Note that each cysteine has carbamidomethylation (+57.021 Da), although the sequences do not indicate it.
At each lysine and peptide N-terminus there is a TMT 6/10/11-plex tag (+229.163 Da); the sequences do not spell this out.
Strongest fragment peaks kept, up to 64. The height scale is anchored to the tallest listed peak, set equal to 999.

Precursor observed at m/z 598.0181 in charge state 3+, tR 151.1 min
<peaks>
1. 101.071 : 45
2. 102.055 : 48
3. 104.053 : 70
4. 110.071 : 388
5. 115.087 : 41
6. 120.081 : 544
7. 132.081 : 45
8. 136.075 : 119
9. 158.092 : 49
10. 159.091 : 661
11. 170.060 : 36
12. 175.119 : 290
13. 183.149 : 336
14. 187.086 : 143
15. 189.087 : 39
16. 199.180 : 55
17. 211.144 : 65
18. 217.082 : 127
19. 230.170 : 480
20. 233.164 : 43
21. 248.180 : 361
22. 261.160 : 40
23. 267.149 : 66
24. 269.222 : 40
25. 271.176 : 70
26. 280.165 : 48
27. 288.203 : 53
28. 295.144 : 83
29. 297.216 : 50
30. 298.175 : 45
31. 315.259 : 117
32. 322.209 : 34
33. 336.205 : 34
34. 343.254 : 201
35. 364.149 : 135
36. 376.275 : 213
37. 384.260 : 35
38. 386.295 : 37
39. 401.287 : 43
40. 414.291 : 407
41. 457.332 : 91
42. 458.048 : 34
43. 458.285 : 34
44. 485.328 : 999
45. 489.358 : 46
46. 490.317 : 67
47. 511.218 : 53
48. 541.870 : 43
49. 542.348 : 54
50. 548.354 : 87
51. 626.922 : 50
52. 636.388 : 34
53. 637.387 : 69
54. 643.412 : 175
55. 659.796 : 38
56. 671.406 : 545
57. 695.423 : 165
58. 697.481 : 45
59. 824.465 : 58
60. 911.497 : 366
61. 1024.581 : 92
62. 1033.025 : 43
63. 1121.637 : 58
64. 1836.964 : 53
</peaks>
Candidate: IAAWPISEFFLIR (secure, 99%)
Mods: only the fixed ones; Precursor error: +2.1 ppm; Intensity explained: 75%; Backbone bonds with an ion: 12 of 12; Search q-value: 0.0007; Source protein: Dolichyldiphosphatase 1 (Dolpp1, Q9JMF7); Position in protein: 194-206; Order not shown by the fragments: none
Peaks accounted for:
102.055 → immonium E
120.081 → immonium F
158.092 → y1-NH3+
159.091 → immonium W
175.119 → y1+
183.149 → internal PI-CO
189.087 → internal SE-CO
211.144 → internal PI
217.082 → internal SE
230.170 → cleaved tag
233.164 → internal FL-CO
261.160 → internal FL
267.149 → internal FF-CO
271.176 → y2-NH3+
280.165 → internal PIS-H2O
288.203 → y2+
295.144 → internal FF
298.175 → internal PIS
315.259 → a1+
343.254 → b1+
364.149 → internal SEF
384.260 → y3-NH3+
386.295 → a2+
401.287 → y3+
414.291 → b2+
457.332 → a3+
485.328 → b3+
511.218 → internal SEFF
548.354 → y4+
643.412 → a4+
671.406 → b4+
695.423 → y5+
824.465 → y6+
911.497 → y7+
1024.581 → y8+
1121.637 → y9+

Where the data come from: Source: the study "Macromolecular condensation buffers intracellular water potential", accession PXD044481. The sample material stems from Mus musculus. Recorded for this sample: material: primary lung fibroblasts; tmt channels: control, hypoosmotic, hyperosmotic, low temperature, high temperature (duplicates) mixed in one run. Protein cleavage by trypsin. Fragmentation: HCD; instrument: Q Exactive.